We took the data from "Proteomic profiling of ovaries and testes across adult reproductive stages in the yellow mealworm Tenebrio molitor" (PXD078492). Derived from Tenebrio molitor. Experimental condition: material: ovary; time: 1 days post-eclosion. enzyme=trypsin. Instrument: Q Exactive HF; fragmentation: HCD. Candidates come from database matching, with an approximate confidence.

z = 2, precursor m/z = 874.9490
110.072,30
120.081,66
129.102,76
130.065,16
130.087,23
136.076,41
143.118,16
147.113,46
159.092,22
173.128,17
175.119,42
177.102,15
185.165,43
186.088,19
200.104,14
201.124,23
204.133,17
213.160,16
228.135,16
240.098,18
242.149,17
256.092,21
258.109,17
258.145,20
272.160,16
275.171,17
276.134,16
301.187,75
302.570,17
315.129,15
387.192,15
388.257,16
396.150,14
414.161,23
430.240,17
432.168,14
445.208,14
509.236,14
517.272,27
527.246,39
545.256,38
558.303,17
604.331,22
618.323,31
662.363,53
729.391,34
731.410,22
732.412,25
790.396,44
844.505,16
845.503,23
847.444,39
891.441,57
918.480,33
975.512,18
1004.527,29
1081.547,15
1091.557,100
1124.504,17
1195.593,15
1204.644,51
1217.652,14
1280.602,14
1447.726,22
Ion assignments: 129.102 -> y1-H2O | 130.087 -> y1-NH3 | 147.113 -> y1 | 256.092 -> b3-H2O | 258.145 -> y2-NH3 | 272.160 -> int. TGL | 275.171 -> y2 | 388.257 -> y3 | 414.161 -> b5-H2O | 432.168 -> b5 | 527.246 -> b6-H2O | 545.256 -> b6 | 604.331 -> y5 | 729.391 -> y14-H2O++ | 790.396 -> y7 | 891.441 -> y8 | 1004.527 -> y9 | 1091.557 -> y10 | 1204.644 -> y11
Best hit: DSATGLISITGESEIQK, 99%
PTMs: none
Monoisotopic mass: 1747.8840 Da
Precursor mass error: -0.3 ppm
Intensity explained: 39%
Bonds covered: 10 of 16
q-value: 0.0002
Source protein: Transferrin-like domain-containing protein (GEV33_008718, A0A8J6LC27)
Precursor neutral mass: 1747.883 Da